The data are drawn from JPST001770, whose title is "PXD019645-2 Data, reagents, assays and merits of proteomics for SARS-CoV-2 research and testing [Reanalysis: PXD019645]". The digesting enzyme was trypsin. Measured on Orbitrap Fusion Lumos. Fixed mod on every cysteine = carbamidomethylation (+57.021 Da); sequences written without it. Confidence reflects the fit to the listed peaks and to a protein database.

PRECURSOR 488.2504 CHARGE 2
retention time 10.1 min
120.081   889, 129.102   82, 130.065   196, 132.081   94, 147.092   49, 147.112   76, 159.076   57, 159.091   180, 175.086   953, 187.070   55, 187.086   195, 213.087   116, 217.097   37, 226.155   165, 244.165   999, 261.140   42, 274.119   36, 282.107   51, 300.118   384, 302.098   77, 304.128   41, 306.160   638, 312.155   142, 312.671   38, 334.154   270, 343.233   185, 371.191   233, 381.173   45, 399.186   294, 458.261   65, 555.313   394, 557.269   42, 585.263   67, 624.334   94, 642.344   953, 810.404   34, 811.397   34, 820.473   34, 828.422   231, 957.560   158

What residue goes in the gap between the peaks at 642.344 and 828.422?
The observed gap, 186.078, agrees with the residue mass of tryptophan (W), 186.079.

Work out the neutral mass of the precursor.
The value is 974.486 Da, the product of (m/z − 1.00728) and 2.

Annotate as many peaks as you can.
| m/z | ion |
|---|---|
| 147.11 | y1+ +K |
| 244.17 | y2+ +P |
| 343.23 | y3+ +V |
| 458.26 | y4+ +D |
| 555.31 | y5+ +P |
| 642.34 | y6+ +S |
| 828.42 | y7+ +W |
| 334.15 | b2+ +FW |
| 129.10 | y1-H2O+ |
| 226.16 | y2-H2O+ |
| 624.33 | y6-H2O+ |
| 312.67 | y6-H2O++ |
| 811.40 | y7-NH3+ |
| 306.16 | a2+ |
| 213.09 | internal PD |
| 274.12 | internal WS |
| 282.11 | internal SPD-H2O |
| 300.12 | internal SPD |
| 312.16 | internal PDV |
| 399.19 | internal SPDV |
| 120.08 | imm F |
| 159.09 | imm W |

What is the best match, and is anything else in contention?
  FWSPDVPK, probability 99%

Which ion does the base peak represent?
The ion observed at m/z 244.165 is y2+. It represents the last 2 residues (PK), charge 1+.

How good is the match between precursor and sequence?
The theoretical m/z is 488.2504, which gives an error of +0.1 ppm.

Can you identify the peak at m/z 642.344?
That's y6+ at m/z 642.344, in other words the last 6 residues (SPDVPK), charge 1+.

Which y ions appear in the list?
y1, y2, y3, y4, y5, y6 and y7.